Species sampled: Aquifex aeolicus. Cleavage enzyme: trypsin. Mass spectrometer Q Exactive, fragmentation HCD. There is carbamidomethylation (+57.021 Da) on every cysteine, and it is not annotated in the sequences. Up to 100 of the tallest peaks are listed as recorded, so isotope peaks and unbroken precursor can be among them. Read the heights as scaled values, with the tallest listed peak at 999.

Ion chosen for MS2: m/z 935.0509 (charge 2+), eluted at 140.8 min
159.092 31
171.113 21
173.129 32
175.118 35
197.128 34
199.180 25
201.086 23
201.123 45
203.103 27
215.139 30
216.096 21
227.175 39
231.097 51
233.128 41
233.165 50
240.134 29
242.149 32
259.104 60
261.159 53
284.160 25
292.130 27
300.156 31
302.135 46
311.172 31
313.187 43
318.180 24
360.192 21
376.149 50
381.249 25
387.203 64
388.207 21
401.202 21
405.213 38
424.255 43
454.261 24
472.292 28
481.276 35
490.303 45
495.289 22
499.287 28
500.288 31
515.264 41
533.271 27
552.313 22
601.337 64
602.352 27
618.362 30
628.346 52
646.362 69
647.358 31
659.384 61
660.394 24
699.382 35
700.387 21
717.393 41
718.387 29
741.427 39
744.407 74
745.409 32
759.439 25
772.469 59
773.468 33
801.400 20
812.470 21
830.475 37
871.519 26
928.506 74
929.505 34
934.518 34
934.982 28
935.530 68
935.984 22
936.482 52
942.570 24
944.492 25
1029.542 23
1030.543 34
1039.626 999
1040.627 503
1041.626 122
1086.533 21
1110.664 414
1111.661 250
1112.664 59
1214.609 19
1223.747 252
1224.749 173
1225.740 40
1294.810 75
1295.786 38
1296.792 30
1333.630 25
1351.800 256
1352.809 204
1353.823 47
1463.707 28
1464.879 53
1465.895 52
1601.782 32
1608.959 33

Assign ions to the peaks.
175.118: y1+; 602.352: y6+; 659.384: y7+; 772.469: y8+; 871.519: y9+; 942.570: y10+; 1039.626: y11+; 1110.664: y12+; 1223.747: y13+; 1351.800: y15+; 1464.879: y16+; 1608.959: y18+; 261.159: b2+; 318.180: b3+; 405.213: b4+; 646.362: b7+; 759.439: b8+; 830.475: b9+; 387.203: b4-H2O+; 500.288: b5-H2O+; 628.346: b7-H2O+; 741.427: b8-H2O+; 812.470: b9-H2O+; 233.165: a2+; 618.362: a7+; 171.113: internal LG; 173.129: internal SL-CO; 201.123: internal SL; 216.096: internal GAS; 240.134: internal APA; 242.149: internal LGA; 292.130: internal FGS; 313.187: internal GALA; 381.249: internal PAVL; 495.289: internal PAVLGG; 388.207: b4-H2O+ isotope; 773.468: y8+ isotope; 1040.627: y11+ isotope; 1041.626: y11+ 2nd isotope; 1111.661: y12+ isotope; 1112.664: y12+ 2nd isotope; 1224.749: y13+ isotope; 1352.809: y15+ isotope; 1353.823: y15+ 2nd isotope

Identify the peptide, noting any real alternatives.
LFGSLGALAPAVLGGASIVR (prob. 99%)

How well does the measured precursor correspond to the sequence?
The calculated m/z is 935.0515, so the error is -0.6 ppm.

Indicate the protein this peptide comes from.
Dihydropteroate synthase (folP, O67448), residues 357 to 376.